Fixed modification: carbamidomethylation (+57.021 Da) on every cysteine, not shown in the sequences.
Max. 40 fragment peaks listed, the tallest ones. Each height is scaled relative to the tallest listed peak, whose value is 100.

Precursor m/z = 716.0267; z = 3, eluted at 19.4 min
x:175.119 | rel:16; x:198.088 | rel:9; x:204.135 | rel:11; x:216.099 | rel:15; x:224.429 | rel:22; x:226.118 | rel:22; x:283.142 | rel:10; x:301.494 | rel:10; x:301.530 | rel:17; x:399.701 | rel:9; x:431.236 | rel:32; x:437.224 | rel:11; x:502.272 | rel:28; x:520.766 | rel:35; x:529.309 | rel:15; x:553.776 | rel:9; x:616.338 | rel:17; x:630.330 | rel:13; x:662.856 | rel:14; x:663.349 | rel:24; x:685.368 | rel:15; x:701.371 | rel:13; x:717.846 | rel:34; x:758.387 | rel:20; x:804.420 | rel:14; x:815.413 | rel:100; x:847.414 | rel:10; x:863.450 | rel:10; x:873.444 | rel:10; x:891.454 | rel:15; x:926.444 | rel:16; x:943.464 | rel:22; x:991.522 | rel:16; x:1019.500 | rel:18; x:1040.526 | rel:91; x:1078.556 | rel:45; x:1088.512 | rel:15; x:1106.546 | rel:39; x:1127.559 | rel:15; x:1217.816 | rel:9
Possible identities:
1. SRTLASSTSQSPQGGAQAGAGAR: almost certain
Calculated monoisotopic mass: 2145.0523 Da; Precursor error: +2.8 ppm; Matched intensity: 80%; Order not shown by the fragments: S1-A5, S7-T8, G19-A22
Fragment assignments: 175.119 = y1; 198.088 = SQ-H2O internal; 216.099 = SQ internal; 226.118 = PQ internal; 283.142 = PQG internal; 399.701 = y10-NH3(2+); 431.236 = y5; 437.224 = b9-H2O(2+); 502.272 = y6; 520.766 = y12(2+); 529.309 = b5; 553.776 = b11(2+); 616.338 = b6; 630.330 = y7; 685.368 = b7-H2O; 701.371 = y8; 758.387 = y9; 804.420 = b8; 815.413 = y10; 873.444 = b9-H2O; 891.454 = b9; 926.444 = y11-NH3; 943.464 = y11; 991.522 = a10; 1019.500 = b10; 1040.526 = y12; 1078.556 = a11; 1106.546 = b11; 1127.559 = y13

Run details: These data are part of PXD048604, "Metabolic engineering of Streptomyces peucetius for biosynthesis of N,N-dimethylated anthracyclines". Species: Streptomyces peucetius subsp. caesius. The sample was digested using trypsin. Spectra were recorded on Q Exactive HF using HCD fragmentation.